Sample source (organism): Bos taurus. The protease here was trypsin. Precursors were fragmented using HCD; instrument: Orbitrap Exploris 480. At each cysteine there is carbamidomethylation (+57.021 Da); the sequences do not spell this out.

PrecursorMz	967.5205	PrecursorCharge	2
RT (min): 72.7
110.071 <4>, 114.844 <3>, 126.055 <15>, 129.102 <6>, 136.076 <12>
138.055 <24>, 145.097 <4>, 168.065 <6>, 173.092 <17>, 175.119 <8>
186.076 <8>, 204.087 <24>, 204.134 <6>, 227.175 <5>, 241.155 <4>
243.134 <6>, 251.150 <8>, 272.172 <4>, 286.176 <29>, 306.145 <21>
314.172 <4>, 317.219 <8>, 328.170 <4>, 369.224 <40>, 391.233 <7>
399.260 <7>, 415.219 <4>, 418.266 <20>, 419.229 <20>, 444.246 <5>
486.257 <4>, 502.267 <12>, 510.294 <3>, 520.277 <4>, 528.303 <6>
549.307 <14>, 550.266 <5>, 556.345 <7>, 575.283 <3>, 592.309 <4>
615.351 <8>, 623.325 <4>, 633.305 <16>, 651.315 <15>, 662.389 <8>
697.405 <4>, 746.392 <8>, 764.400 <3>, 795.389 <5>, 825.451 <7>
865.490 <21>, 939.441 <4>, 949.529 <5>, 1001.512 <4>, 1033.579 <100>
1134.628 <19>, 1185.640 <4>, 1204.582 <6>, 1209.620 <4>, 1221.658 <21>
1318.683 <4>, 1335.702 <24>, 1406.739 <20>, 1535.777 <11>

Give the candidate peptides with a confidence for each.
TALLEANSTPAPAGATVPPR
Confidence: 0.99

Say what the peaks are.
y11 = 1033.579 | y3 = 369.224 | b3 = 286.176 | y14 = 1335.702 | y13 = 1221.658 | y9 = 865.490 | y15 = 1406.739 | y12 = 1134.628 | b2 = 173.092 | y16 = 1535.777 | y1 = 175.119 | b4 = 399.260 | b5 = 528.303 | internal LE = 243.134 | internal LL = 227.175 | y7 = 697.405 | y14-NH3 = 1318.683 | a2 = 145.097 | internal LEA = 314.172 | y2 = 272.172 | b5-H2O = 510.294